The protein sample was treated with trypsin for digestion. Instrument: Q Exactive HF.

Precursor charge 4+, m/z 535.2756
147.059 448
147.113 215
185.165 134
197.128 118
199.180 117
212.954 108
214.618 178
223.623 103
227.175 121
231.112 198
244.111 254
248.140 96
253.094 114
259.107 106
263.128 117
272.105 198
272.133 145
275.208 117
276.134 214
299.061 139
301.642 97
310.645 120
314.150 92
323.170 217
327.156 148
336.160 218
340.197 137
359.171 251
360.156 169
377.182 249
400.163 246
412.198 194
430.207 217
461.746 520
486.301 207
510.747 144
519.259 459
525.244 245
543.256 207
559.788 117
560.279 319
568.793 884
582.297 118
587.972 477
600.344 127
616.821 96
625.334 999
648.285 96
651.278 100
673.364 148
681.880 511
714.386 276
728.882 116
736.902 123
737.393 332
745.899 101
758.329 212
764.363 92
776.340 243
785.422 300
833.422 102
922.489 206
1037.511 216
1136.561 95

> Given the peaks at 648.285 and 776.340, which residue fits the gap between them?
For a gap of 128.055, the match is glutamine (Q), with residue mass 128.059.

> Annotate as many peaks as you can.
y1 (147.113), internal-LL-CO (199.180), internal-LL (227.175), internal-PC(pam)-CO (244.111), a2 (248.140), internal-DH (253.094), b2-NH3 (259.107), internal-PC(pam) (272.105), y2 (275.208), b2 (276.134), internal-PNK (340.197), b3-H2O (359.171), b3-NH3 (360.156), b3 (377.182), internal-PC(pam)Q (400.163), y8²⁺ (461.746), y4 (486.301), y9-NH3²⁺ (510.747), y9²⁺ (519.259), y10-H2O²⁺ (559.788), y10-NH3²⁺ (560.279), y10²⁺ (568.793), y15³⁺ (587.972), y5 (600.344), y11-NH3²⁺ (616.821), y11²⁺ (625.334), b5 (648.285), y12-NH3²⁺ (673.364), y12²⁺ (681.880), y6 (714.386), y13-H2O²⁺ (736.902), y13-NH3²⁺ (737.393), y13²⁺ (745.899), b6-H2O (758.329), b6 (776.340), y7 (785.422), y8 (922.489), y9 (1037.511), y10 (1136.561)

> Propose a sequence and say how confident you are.
QFTPC(pam)QLLVDHANNPNKK
Estimated probability: 99%